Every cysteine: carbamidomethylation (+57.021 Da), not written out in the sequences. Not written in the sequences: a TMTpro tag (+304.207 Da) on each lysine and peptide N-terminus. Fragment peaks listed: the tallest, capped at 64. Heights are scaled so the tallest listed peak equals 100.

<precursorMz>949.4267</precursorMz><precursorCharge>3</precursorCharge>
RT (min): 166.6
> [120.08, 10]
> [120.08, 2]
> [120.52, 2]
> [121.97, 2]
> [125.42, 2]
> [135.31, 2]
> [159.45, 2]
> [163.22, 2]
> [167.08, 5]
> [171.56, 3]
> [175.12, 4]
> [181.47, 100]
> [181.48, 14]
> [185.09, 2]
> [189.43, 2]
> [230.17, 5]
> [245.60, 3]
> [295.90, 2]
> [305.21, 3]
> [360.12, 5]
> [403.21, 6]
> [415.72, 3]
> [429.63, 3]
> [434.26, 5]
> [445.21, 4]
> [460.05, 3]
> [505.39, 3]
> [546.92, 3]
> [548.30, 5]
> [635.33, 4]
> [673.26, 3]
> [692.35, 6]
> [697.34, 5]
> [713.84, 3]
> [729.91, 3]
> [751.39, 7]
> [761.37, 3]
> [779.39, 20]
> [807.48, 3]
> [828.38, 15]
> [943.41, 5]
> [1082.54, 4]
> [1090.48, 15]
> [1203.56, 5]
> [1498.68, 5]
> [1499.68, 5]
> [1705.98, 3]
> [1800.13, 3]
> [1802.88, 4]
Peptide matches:
* EGGSGSPSFSSPM(ox)DIFDMFFGGGGR (prob. 99%)
PTMs: oxidation on M13
Calculated monoisotopic mass: 2845.2648 Da
Mass error: -2.3 ppm
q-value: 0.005
Neutral mass: 2845.258 Da
Fragment matches:
120.08 → Imm-F
175.12 → y1
305.21 → intact tag
360.12 → int PM(ox)D
403.21 → y5
434.26 → b1
548.30 → b3
635.33 → b4
692.35 → b5
697.34 → y7
751.39 → a6
761.37 → b6-H2O
779.39 → b6
828.38 → y8
943.41 → y9
1090.48 → y10
1203.56 → y11
1498.68 → y14-CH4SO
1499.68 → y14-CH4SO M+1

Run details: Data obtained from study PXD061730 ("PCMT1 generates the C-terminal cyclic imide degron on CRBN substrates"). The study's record names Homo sapiens and Mus musculus. Recorded for this sample: run type: fraction series; material: hippocampus; tmt channels: wild type and Crbn knockout mice (4 each); fraction: 10. Enzyme: trypsin. Fragmentation: HCD; instrument: Orbitrap Eclipse.